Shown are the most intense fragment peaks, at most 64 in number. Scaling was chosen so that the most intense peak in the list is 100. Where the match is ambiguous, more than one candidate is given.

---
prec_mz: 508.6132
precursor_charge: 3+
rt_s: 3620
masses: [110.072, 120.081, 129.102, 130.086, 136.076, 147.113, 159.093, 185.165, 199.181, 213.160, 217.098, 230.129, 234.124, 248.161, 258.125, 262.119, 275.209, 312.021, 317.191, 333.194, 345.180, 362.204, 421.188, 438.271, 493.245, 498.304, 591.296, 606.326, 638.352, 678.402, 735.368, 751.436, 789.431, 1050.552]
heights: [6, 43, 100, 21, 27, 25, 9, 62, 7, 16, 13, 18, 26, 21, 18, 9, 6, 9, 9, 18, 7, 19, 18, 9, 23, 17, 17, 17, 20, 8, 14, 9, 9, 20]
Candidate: LVNFNNAIEAYKK
Assignment confidence: 99%
Next best: none
Calculated mass: 1522.8144 Da; Precursor mass error: +2.2 ppm; Matched intensity: 53%; Backbone bonds with an ion: 7 of 12; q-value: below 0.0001; From protein: Eukaryotic translation initiation factor 3 subunit E (BN1205_020770, B6KDN0); Location: 83-95; Neutral mass: 1522.818 Da
Fragment ions:
120.081  imm F
129.102  y1-H2O
130.086  y1-NH3
136.076  imm Y
147.113  y1
185.165  a2
213.160  b2
275.209  y2
438.271  y3
638.352  y5
751.436  y6
1050.552  y9

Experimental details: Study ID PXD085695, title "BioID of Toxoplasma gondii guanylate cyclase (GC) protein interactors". Origin (species): Toxoplasma gondii RH. The study looks for proteins that interact with the Toxoplasma gondii guanylate cyclase (GC) complex using BioID proximity labeling. Tachyzoites expressing endogenously tagged GC-BirA-3HA and parental untagged tachyzoites were labeled with biotin, and biotinylated proteins were captured on streptavidin beads and identified by LC-MS/MS, with two biological replicates per line. Sample details: strain: RH; material: tachyzoites (purified from human foreskin fibroblasts); treatment: biotin 160 µM; time: 18 h; medium: D10 medium on human foreskin fibroblasts; extract: streptavidin pull-down of biotinylated proteins, on-bead trypsin digest. The digest was prepared with trypsin. Instrument | Q Exactive.